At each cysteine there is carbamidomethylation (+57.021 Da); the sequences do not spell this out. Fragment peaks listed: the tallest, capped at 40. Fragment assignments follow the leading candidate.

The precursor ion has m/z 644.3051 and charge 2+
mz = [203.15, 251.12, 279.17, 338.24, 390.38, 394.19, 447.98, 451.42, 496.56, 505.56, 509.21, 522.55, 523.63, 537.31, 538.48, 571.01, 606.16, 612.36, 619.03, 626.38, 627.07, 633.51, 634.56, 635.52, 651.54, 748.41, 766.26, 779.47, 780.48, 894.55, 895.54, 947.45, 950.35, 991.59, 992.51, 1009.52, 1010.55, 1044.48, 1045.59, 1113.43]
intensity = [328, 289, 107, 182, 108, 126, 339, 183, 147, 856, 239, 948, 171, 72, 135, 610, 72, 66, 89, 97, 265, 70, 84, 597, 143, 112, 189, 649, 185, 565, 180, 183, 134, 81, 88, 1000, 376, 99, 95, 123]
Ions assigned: y8 at 1009.52, y8^2 at 505.56, y6 at 779.47, y9^2 at 571.01, precursor-H2O^2 at 635.52, y7 at 894.55, y8 13C at 1010.55, y7^2 at 447.98, a2 at 251.12, b4 at 509.21, b6 at 766.26, y6 13C at 780.48, y3 at 451.42, y2 at 338.24, y7 13C at 895.54, b8 at 950.35, b3 at 394.19, b9 at 1113.43, b6-H2O at 748.41, y6^2 at 390.38, b2 at 279.17, y8-NH3 at 992.51, y8-H2O at 991.59, y5-H2O at 633.51
Match: FMDDKEALYR
How sure: high
Also possible: -
Precursor mass error: -0.7 ppm
Bond coverage: 8 of 9
Measured neutral mass: 1286.596 Da

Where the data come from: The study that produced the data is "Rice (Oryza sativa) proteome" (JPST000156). Taxonomy: Oryza sativa. The sample: material: undifferentiated cultured cells; extract: tryptic digest. Digestion was done with trypsin. Spectra were acquired on LTQ Orbitrap. The fragment scans are low resolution (about ±0.5 m/z).